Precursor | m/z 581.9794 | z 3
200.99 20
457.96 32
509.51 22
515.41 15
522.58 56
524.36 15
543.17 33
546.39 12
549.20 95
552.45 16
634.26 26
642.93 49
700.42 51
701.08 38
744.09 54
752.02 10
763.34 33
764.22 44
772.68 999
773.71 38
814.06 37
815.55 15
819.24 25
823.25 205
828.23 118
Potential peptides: {"VTGSDQIEVNGLKVER": "99%"}
PTMs: none
Chemical formula: C73H126N22O27
Calculated mass: 1742.9163 Da
Error: +0.1 ppm
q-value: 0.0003
Protein: Ribosomal large subunit pseudouridine synthase B (rluB, P35159)
Residues: 42-57
Organism: Bacillus subtilis
Precursor neutral mass: 1742.916 Da
Stretches of unproven order: Q6-E8, V9-R16
Annotated peaks: 457.96 y8++, 642.93 y11++ +QIE, 700.42 y12++ +D, 744.09 y13++ +S, 772.68 y14++ +G, 823.25 y15++ +T, 549.20 y15+++, 200.99 b2 +VT, 763.34 y14-H2O++

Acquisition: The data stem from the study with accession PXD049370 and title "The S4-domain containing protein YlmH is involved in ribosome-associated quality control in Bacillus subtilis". Origin (species): Bacillus subtilis subsp. subtilis str. 168. The study looks for new ribosome rescue factors in Bacillus subtilis and identifies YlmH as a ribosome-associated quality control factor. Proteomics of anti-FLAG pull-downs (YlmH-FLAG, other tagged proteins and an untagged control) confirmed that YlmH co-purifies with 50S ribosomal subunit proteins. The sample: strain: 168; material: cells; medium: LB; extract: anti-FLAG affinity pull-down, in-gel tryptic digest. Protease for the digest: trypsin. Run on Q Exactive Plus. Fragment m/z values are accurate only to about 0.5.